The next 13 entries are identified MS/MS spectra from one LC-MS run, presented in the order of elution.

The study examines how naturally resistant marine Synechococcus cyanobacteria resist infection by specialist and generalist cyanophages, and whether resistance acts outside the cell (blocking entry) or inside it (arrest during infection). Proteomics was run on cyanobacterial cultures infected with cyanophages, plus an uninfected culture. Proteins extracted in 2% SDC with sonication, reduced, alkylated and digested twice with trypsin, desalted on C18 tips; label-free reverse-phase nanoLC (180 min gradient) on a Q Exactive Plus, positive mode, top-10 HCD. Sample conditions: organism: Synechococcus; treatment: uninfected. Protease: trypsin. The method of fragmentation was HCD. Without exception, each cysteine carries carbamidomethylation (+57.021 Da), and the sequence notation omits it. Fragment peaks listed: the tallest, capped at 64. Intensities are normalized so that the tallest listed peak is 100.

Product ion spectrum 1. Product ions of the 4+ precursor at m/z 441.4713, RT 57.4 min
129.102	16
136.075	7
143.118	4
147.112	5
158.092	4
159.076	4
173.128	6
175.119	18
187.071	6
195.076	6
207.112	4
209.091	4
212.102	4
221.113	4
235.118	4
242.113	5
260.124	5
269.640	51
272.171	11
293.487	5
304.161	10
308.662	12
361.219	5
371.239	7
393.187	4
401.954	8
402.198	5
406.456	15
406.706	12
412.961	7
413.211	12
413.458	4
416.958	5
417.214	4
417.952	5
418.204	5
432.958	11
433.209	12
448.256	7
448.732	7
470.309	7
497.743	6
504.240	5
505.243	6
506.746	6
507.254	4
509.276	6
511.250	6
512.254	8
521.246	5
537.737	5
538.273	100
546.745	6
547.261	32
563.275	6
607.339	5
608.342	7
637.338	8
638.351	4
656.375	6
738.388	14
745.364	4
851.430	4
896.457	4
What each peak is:
  175.119 y1
  304.161 y2
  221.113 y3++
  538.273 y4
  269.640 y4++
  637.338 y5
  738.388 y6
  896.457 y8
  448.732 y8++
  412.961 y15++++
  212.102 b2
  158.092 y1-NH3
  521.246 y4-NH3
  195.076 b2-NH3
  504.240 b10-H2O++
  159.076 SA internal
  235.118 PH internal
  242.113 SAT-H2O internal
  260.124 SAT internal
  413.211 y15++++ M+1
Candidate peptides:
  NPTRPGPM(+15.99)SATVPHER, 99%
Error: -1.1 ppm
Backbone bonds with an ion: 9 of 15
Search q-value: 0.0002
Neutral mass: 1761.856 Da

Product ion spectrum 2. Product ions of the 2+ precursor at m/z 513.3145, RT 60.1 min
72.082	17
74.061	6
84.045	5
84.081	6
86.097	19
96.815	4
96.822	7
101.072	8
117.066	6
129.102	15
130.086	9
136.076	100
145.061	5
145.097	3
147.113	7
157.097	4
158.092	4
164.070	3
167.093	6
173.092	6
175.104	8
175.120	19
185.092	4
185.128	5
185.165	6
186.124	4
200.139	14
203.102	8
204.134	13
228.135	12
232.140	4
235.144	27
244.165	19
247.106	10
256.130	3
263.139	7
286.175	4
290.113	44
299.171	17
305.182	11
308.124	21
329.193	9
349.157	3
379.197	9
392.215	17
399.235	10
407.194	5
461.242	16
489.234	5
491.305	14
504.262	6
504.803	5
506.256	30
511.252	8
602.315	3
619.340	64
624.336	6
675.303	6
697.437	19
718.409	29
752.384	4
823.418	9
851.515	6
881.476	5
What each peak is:
  175.120 y1
  232.140 y2
  697.437 y7
  173.092 b2
  329.193 b3
  851.515 b9
  158.092 y1-NH3
  74.061 a1
  145.097 a2
  504.803 precursor-NH3++
  72.082 V immonium
  86.097 L/I immonium
Candidate peptides:
  TARPGVLVGR, 90%
Error: +0.3 ppm
Backbone bonds with an ion: 4 of 9
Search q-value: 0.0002
Neutral mass: 1024.614 Da

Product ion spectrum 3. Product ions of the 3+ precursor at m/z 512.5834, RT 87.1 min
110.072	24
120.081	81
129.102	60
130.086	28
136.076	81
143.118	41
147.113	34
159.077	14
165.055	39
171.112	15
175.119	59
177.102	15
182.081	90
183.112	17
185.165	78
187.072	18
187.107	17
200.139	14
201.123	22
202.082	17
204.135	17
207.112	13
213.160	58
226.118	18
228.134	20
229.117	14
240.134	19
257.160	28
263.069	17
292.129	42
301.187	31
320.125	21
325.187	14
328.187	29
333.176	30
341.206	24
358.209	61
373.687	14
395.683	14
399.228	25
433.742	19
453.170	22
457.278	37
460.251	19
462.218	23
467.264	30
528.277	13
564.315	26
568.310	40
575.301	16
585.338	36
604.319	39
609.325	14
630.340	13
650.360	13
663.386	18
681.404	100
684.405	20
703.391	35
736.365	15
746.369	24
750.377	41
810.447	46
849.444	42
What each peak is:
  147.113 y1
  333.176 y3
  462.218 y4
  575.301 y5
  746.369 y7
  373.687 y7++
  528.277 b5
  129.102 y1-H2O
  130.086 y1-NH3
  120.081 F immonium
Candidate peptides:
  NGKVEFDGNLEGEK, 99%
Error: +1.3 ppm
Backbone bonds with an ion: 6 of 13
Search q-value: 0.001
Neutral mass: 1534.728 Da

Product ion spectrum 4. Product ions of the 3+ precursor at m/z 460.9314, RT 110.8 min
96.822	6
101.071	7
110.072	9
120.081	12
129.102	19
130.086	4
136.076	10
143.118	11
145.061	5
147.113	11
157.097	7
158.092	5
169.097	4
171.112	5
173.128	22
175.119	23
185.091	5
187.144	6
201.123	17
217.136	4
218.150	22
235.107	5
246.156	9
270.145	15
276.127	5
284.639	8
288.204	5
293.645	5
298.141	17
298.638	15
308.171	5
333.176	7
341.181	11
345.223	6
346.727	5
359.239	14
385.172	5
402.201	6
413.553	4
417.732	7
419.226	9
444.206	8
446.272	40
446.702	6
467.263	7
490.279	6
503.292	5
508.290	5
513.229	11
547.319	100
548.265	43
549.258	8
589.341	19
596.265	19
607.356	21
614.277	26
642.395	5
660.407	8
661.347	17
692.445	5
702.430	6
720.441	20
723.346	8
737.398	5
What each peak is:
  147.113 y1
  218.150 y2
  333.176 y3
  548.265 y6
  661.347 y7
  171.112 b2
  308.171 b3
  508.290 b5
  607.356 b6
  720.441 b7
  129.102 y1-H2O
  130.086 y1-NH3
  201.123 y2-NH3
  444.206 y5-NH3
  490.279 b5-H2O
  589.341 b6-H2O
  702.430 b7-H2O
  143.118 a2
  692.445 a7
  110.072 H immonium
Candidate peptides:
  LGHVTVLLSGADAK, 99%
Error: -3.5 ppm
Backbone bonds with an ion: 9 of 13
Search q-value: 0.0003
Neutral mass: 1379.772 Da

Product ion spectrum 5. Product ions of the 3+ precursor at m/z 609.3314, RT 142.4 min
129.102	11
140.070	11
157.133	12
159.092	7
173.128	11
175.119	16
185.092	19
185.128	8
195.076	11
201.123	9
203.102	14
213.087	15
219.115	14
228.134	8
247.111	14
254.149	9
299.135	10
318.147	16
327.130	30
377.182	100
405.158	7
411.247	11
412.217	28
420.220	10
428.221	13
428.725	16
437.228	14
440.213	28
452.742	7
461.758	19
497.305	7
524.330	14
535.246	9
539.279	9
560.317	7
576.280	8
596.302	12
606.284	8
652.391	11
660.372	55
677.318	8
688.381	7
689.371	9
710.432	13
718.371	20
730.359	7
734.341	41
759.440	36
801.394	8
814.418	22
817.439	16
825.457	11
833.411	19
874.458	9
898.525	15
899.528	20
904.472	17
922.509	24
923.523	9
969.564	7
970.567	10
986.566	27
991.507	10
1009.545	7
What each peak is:
  175.119 y1
  411.247 y3
  524.330 y4
  710.432 y6
  825.457 y7
  922.509 y8
  461.758 y8++
  1009.545 y9
  718.371 b6
  817.439 b7
  904.472 b8
  452.742 b8++
Candidate peptides:
  LGRPYMVSPDSVLHVR, 99%
Error: +3.0 ppm
Backbone bonds with an ion: 8 of 15
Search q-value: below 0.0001
Neutral mass: 1824.972 Da

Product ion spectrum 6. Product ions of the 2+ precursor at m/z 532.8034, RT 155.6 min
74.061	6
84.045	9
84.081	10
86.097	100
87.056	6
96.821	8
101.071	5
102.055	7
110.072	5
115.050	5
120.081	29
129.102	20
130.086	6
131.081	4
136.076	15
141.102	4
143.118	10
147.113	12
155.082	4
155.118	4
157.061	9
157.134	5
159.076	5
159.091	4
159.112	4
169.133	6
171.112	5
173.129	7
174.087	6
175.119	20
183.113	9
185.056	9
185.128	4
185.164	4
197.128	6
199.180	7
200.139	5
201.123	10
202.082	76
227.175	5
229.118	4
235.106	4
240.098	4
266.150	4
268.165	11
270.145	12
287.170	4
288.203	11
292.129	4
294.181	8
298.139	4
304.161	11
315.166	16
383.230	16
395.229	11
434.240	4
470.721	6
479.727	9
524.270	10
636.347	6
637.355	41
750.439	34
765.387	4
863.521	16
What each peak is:
  147.113 y1
  294.181 y2
  395.229 y3
  524.270 y4
  637.355 y5
  750.439 y6
  863.521 y7
  202.082 b2
  315.166 b3
  129.102 y1-H2O
  130.086 y1-NH3
  185.056 b2-NH3
  298.139 b3-NH3
  174.087 a2
  287.170 a3
  199.180 II-CO internal
  227.175 II internal
  74.061 T immonium
  84.045 E-H2O immonium
  84.081 K-NH3 immonium
  86.097 L/I immonium
  87.056 N immonium
  102.055 E immonium
  120.081 F immonium
Candidate peptides:
  SNIILETFK, 99%
Error: +0.8 ppm
Backbone bonds with an ion: 7 of 8
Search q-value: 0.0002
Neutral mass: 1063.592 Da

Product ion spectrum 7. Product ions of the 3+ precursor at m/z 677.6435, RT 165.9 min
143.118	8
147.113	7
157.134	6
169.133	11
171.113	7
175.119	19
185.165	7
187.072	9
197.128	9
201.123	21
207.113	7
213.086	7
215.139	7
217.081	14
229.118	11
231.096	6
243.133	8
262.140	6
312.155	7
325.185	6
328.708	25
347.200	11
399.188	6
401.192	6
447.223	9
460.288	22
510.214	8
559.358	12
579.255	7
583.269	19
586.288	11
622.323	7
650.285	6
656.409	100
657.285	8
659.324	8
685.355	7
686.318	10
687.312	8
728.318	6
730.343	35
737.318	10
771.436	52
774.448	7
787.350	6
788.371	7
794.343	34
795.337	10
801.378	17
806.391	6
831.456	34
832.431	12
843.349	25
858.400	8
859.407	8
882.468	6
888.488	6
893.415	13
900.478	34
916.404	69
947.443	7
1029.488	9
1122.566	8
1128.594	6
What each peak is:
  175.119 y1
  579.255 y4
  650.285 y5
  737.318 y6
  794.343 y7
  893.415 y8
  217.081 b2
  659.324 b6
  806.391 b7
  730.343 y7-CH4SO
  399.188 b4-H2O
Candidate peptides:
  TDVTELFGQM(+15.99)VGSAEM(+15.99)QR, 99%
Error: +0.1 ppm
Backbone bonds with an ion: 9 of 17
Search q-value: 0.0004
Neutral mass: 2029.909 Da

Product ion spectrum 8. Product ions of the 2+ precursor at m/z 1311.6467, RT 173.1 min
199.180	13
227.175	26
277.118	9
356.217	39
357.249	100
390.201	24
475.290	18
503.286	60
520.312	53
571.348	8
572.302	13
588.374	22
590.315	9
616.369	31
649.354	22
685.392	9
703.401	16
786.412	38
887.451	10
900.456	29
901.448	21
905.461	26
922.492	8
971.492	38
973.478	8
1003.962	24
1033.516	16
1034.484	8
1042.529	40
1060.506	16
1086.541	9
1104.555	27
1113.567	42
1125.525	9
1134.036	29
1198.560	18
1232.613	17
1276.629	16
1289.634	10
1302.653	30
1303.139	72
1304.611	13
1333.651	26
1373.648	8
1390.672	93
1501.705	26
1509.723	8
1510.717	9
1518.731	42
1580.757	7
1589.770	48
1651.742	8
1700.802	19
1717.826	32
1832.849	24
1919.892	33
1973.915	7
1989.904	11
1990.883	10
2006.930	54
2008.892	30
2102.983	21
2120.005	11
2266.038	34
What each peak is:
  357.249 y3
  520.312 y4
  649.354 y5
  786.412 y6
  900.456 y7
  971.492 y8
  1042.529 y9
  1113.567 y10
  1276.629 y11
  1333.651 y12
  1390.672 y13
  1518.731 y14
  1589.770 y15
  1717.826 y16
  1832.849 y17
  1919.892 y18
  2006.930 y19
  1003.962 y19++
  2120.005 y20
  1060.506 y20++
  1134.036 y21++
  1198.560 y22++
  227.175 b2
  356.217 b3
  503.286 b4
  616.369 b5
  703.401 b6
  905.461 b8
  1033.516 b9
  1104.555 b10
  1232.613 b11
  1289.634 b12
  1509.723 b14
  1580.757 b15
  1973.915 b19
  2102.983 b20
  2266.038 b21
  1373.648 y13-NH3
  1501.705 y14-NH3
  1700.802 y16-NH3
  1989.904 y19-NH3
  1125.525 y21-NH3++
  685.392 b6-H2O
  887.451 b8-H2O
  1086.541 b10-H2O
  199.180 a2
  475.290 a4
  588.374 a5
  1303.139 precursor-NH3++
  277.118 EF internal
  390.201 LEF internal
  1510.717 b14 M+1
Candidate peptides:
  LLEFLSSDQAQGGYAAANHEYPLK, 99%
Error: +1.0 ppm
Backbone bonds with an ion: 20 of 23
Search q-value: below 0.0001
Neutral mass: 2621.279 Da

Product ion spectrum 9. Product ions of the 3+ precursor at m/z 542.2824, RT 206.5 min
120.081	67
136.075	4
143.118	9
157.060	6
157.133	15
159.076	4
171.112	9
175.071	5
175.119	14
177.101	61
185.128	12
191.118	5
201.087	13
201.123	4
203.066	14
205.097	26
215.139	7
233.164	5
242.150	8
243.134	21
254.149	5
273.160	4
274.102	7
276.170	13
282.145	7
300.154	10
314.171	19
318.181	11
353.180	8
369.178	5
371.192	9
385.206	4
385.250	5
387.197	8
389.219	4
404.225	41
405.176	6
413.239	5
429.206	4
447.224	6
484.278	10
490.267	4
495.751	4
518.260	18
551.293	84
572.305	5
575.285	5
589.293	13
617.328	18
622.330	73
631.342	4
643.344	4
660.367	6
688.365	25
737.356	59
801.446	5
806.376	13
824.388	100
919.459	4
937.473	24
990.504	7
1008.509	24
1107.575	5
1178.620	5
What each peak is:
  175.119 y1
  276.170 y2
  404.225 y3
  551.293 y4
  622.330 y5
  737.356 y6
  369.178 y6++
  824.388 y7
  937.473 y8
  1008.509 y9
  1107.575 y10
  1178.620 y11
  205.097 b2
  318.181 b3
  447.224 b4
  518.260 b5
  617.328 b6
  688.365 b7
  801.446 b8
  387.197 y3-NH3
  806.376 y7-H2O
  919.459 y8-H2O
  990.504 y9-H2O
  495.751 y9-H2O++
  177.101 a2
  490.267 a5
  660.367 a7
  143.118 AV-CO internal
  157.133 AL-CO internal
  171.112 AV internal
  175.071 SD-CO internal
  185.128 AL internal
  201.087 EA internal
  201.123 LS internal
  203.066 SD internal
  215.139 IE-CO internal
  242.150 AVA internal
  243.134 IE internal
  274.102 SDA internal
  282.145 EAV-H2O internal
  300.154 EAV internal
  314.171 IEA internal
  371.192 EAVA internal
  413.239 IEAV internal
  120.081 F immonium
Candidate peptides:
  GFIEAVALSDAFQTR, 99%
Error: -0.2 ppm
Backbone bonds with an ion: 13 of 14
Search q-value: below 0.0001
Neutral mass: 1623.825 Da

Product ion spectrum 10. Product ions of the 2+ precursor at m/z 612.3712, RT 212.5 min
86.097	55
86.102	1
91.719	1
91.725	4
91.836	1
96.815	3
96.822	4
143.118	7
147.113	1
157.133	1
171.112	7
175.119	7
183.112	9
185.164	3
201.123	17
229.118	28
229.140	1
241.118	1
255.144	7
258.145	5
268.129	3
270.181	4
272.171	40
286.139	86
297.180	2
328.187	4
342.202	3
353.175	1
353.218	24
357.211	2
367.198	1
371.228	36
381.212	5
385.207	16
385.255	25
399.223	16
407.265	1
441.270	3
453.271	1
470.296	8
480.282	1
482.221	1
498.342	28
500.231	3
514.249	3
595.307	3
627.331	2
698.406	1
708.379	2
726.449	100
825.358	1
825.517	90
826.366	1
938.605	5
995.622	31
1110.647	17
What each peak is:
  175.119 y1
  272.171 y2
  385.255 y3
  498.342 y4
  726.449 y6
  825.517 y7
  938.605 y8
  995.622 y9
  1110.647 y10
  229.118 b2
  286.139 b3
  399.223 b4
  255.144 y2-NH3
  268.129 b3-H2O
  381.212 b4-H2O
  480.282 b5-H2O
  595.307 b6-H2O
  201.123 a2
  258.145 a3
  371.228 a4
  143.118 GL-CO internal
  171.112 GL internal
  270.181 GLV internal
  328.187 LVD internal
  342.202 DLI internal
  385.207 DGLV internal
  441.270 LVDL internal
  86.097 L/I immonium
Candidate peptides:
  LDGLVDLIIPR, 99%
Error: -0.6 ppm
Backbone bonds with an ion: 9 of 10
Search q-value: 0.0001
Neutral mass: 1222.728 Da

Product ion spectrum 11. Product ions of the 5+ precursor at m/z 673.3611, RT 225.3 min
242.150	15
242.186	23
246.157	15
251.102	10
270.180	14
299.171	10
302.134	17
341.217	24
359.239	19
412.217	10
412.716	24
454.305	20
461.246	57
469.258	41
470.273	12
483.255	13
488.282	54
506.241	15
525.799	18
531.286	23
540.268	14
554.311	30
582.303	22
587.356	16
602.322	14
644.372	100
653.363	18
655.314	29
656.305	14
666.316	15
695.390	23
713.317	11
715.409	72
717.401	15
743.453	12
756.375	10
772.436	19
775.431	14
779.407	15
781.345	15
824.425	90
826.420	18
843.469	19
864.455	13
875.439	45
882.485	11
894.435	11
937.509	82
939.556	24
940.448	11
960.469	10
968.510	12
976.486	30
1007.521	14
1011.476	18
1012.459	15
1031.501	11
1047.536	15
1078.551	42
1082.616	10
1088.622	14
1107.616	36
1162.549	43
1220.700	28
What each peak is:
  246.157 y2
  359.239 y3
  488.282 y4
  587.356 y5
  644.372 y6
  715.409 y7
  875.439 y8
  976.486 y9
  1162.549 y11
  582.303 b5
  824.425 b7
  412.716 b7++
  937.509 b8
  469.258 b8++
  525.799 b9++
  1107.616 b10
  554.311 b10++
  1220.700 b11
  470.273 y4-H2O
  843.469 b17-NH3++
  242.150 LQ internal
  299.171 GLQ internal
  412.217 PATAA internal
  483.255 PATAAA internal
  540.268 PEALE internal
Candidate peptides:
  RQPEALELIGLPATAAAGLQTVDATCAGVELAR, 99%
Error: +0.8 ppm
Backbone bonds with an ion: 15 of 32
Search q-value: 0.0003
Neutral mass: 3361.769 Da

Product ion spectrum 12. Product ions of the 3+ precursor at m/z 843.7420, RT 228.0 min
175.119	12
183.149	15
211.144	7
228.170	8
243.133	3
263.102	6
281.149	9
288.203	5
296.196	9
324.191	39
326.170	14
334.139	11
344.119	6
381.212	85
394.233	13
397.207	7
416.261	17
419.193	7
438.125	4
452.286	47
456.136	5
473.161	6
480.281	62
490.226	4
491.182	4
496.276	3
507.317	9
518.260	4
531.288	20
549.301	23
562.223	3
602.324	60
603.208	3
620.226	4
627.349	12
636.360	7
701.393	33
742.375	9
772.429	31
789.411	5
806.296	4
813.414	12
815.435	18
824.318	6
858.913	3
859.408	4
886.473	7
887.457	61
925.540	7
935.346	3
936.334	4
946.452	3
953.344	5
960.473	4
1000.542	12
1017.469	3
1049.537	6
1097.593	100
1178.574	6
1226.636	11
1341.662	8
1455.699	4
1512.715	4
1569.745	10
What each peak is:
  175.119 y1
  288.203 y2
  416.261 y3
  531.288 y4
  602.324 y5
  701.393 y6
  772.429 y7
  887.457 y8
  1000.542 y9
  1097.593 y10
  549.301 y10++
  1226.636 y11
  1341.662 y12
  1455.699 y13
  1512.715 y14
  1569.745 y15
  858.913 y16++
  324.191 b3
  381.212 b4
  480.281 b5
  627.349 b6
  742.375 b7
  813.414 b8
  960.473 b9
  296.196 a3
  452.286 a5
  183.149 PI-CO internal
  211.144 PI internal
  263.102 FD internal
  326.170 PID internal
  334.139 FDA internal
  344.119 GGND internal
  397.207 PIDA internal
  419.193 GVFD internal
  496.276 PIDAV internal
  859.408 y16++ M+1
Candidate peptides:
  (-17.03)-QLVGVFDAFGGNDEPIDAVADQLR, 90%
Error: -5.6 ppm
Backbone bonds with an ion: 21 of 23
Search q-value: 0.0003
Neutral mass: 2528.204 Da

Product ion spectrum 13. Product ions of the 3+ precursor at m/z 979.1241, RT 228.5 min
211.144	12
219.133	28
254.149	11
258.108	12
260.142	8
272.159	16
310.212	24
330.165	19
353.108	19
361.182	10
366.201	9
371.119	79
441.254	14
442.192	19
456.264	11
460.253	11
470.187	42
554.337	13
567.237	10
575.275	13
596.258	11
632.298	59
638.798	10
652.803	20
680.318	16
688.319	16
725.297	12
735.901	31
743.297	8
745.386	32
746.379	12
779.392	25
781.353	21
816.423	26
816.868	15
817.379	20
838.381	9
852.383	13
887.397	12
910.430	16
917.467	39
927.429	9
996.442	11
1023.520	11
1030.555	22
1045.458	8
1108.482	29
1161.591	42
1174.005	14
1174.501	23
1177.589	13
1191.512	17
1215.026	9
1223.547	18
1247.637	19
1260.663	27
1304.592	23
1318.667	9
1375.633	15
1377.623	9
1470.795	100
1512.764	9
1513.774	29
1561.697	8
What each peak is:
  219.133 y2
  260.142 b2
  456.264 b4
  1191.512 b11
  596.258 b11++
  1304.592 b12
  652.803 b12++
  1375.633 b13
  688.319 b13++
  1561.697 b15
  781.353 b15++
  816.868 b16++
  852.383 b17++
  1108.482 b21++
  1174.005 b22++
  1223.547 b23++
  272.159 y3-H2O
  1174.501 b11-NH3
  887.397 b18-NH3++
  1215.026 b23-NH3++
  258.108 AGE internal
Candidate peptides:
  KMPVTTGDCSNIAGEAASYFDMVISAIS, 90%
Error: +1.9 ppm
Backbone bonds with an ion: 12 of 27
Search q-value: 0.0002
Neutral mass: 2934.350 Da